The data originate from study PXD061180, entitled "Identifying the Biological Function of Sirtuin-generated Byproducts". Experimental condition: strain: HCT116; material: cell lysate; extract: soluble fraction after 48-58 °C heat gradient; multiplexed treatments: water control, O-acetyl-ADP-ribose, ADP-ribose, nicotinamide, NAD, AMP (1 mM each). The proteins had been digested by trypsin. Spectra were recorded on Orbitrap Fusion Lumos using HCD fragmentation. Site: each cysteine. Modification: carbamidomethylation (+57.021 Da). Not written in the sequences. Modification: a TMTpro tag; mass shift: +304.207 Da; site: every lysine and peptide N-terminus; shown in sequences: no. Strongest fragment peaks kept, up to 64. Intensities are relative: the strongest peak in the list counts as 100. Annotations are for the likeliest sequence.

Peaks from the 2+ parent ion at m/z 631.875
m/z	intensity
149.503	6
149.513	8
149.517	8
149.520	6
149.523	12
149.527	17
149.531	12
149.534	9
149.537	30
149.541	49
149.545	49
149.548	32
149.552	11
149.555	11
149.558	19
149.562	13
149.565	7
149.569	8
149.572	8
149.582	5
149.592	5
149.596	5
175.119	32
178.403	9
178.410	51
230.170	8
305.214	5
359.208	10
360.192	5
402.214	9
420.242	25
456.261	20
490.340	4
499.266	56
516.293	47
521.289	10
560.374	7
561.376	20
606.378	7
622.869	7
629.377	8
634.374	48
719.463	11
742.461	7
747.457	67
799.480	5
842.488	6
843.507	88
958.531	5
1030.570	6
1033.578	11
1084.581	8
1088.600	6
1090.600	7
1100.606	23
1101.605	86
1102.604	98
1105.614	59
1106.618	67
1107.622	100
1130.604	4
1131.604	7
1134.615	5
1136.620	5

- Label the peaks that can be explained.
  175.119 = y(1) +R, 516.293 = y(4) +PPF, 629.377 = y(5) +L, 742.461 = y(6) +L, 843.507 = y(7) +T, 420.242 = b(1) +D, 521.289 = b(2) +T, 634.374 = b(3) +L, 747.457 = b(4) +L, 402.214 = y(3)-NH3, 499.266 = y(4)-NH3, 606.378 = a(3), 719.463 = a(4), 622.869 = prec-H2O 2+, 305.214 = whole tag

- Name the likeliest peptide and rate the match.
  DTLLPPFR
ID confidence: probable

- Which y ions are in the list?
  y1, y4, y5, y6 and y7.

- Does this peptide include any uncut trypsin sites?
  No missed cleavages.